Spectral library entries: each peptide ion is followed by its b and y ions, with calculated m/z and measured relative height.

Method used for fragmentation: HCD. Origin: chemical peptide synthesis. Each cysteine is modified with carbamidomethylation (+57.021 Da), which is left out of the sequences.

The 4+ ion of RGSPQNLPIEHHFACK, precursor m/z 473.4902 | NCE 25
263.640 | 5 "b5++"
301.162 | 7 "b3"
307.143 | 2 "y2"
320.662 | 12 "b6++"
377.204 | 5 "b7++"
378.181 | 1 "y3"
380.187 | 8 "y9+++"
400.187 | 1 "y6++"
417.882 | 1 "y10+++"
464.708 | 2 "y7++"
521.250 | 6 "y8++"
525.249 | 2 "y4"
526.273 | 11 "b5"
569.777 | 100 "y9++"
626.319 | 5 "y10++"
640.316 | 33 "b6"
662.308 | 2 "y5"
683.340 | 8 "y11++"
683.852 | 6 "b12++"
753.400 | 2 "b7"
799.367 | 2 "y6"
928.409 | 3 "y7"

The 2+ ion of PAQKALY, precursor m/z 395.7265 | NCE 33
169.097 | 42 "b2"
182.081 | 100 "y1"
248.648 | 15 "b5++"
295.165 | 14 "y2"
297.156 | 50 "b3"
305.190 | 13 "b6++"
425.251 | 30 "b4"
494.297 | 37 "y4"
496.288 | 47 "b5"
609.372 | 15 "b6"
622.356 | 14 "y5"
693.393 | 30 "y6"

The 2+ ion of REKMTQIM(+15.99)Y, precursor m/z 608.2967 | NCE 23
182.081 | 4 "y1"
286.151 | 5 "b2"
329.117 | 69 "y2"
387.700 | 4 "b6++"
414.246 | 5 "b3"
442.201 | 20 "y3"
444.242 | 19 "b7++"
517.760 | 100 "b8++"
545.286 | 14 "b4"
570.259 | 4 "y4"
646.334 | 10 "b5"
671.307 | 6 "y5"
774.393 | 34 "b6"
887.477 | 80 "b7"
930.442 | 3 "y7"
1034.512 | 2 "b8"

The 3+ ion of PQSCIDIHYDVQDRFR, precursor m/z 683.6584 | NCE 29
175.119 | 3 "y1"
226.119 | 24 "b2"
239.648 | 7 "y3++"
313.151 | 3 "b3"
410.725 | 11 "y6++"
478.288 | 5 "y3"
618.299 | 7 "y9++"
674.841 | 34 "y10++"
701.292 | 3 "b6"
732.355 | 10 "y11++"
788.897 | 9 "y12++"
820.442 | 5 "y6"
868.912 | 14 "y13++"
912.428 | 100 "y14++"
976.458 | 22 "y15++"

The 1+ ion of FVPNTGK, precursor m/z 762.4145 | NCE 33
147.113 | 2 "y1"
204.134 | 3 "y2"
247.144 | 2 "b2"
305.182 | 19 "y3"
419.225 | 6 "y4"
516.278 | 100 "y5"
615.346 | 3 "y6"

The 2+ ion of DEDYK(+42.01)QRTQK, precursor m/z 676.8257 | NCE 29
147.113 | 46 "y1"
245.077 | 21 "b2"
360.104 | 53 "b3"
497.277 | 100 "y7++"
532.320 | 13 "y4"
554.791 | 68 "y8++"
619.312 | 69 "y9++"
660.379 | 65 "y5"
830.484 | 55 "y6"
977.432 | 13 "b7"
993.548 | 18 "y7"
1108.575 | 20 "y8"
1206.539 | 20 "b9"

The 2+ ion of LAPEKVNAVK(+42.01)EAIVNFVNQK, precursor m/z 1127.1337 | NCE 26
275.171 | 10 "y2"
389.214 | 20 "y3"
488.283 | 12 "y4"
635.351 | 16 "y5"
638.387 | 56 "b6"
749.394 | 36 "y6"
752.430 | 16 "b7"
848.462 | 44 "y7"
922.025 | 16 "y16++"
922.536 | 54 "b9"
961.547 | 17 "y8"
1032.584 | 37 "y9"
1035.073 | 100 "y18++"
1221.684 | 22 "b11"
1331.732 | 44 "y11"
1405.805 | 15 "b13"
1430.800 | 14 "y12"
1504.873 | 14 "b14"
1615.880 | 23 "y14"
1714.949 | 13 "y15"

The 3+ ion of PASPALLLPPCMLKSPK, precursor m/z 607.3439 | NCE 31
147.113 | 6 "y1"
169.097 | 19 "b2"
244.166 | 10 "y2"
256.129 | 17 "b3"
331.198 | 5 "y3"
424.219 | 9 "b5"
432.228 | 1 "y7++"
459.293 | 2 "y4"
480.754 | 13 "y8++"
529.280 | 100 "y9++"
537.303 | 39 "b6"
572.377 | 2 "y5"
585.822 | 4 "y10++"
642.364 | 2 "y11++"
650.387 | 38 "b7"
698.906 | 2 "y12++"
703.417 | 3 "y6"
763.471 | 9 "b8"
782.951 | 3 "y14++"
826.467 | 3 "y15++"
861.986 | 1 "y16++"
863.448 | 4 "y7"
960.501 | 25 "y8"
1057.553 | 64 "y9"
1117.607 | 3 "b11"
1170.637 | 6 "y10"
1283.721 | 2 "y11"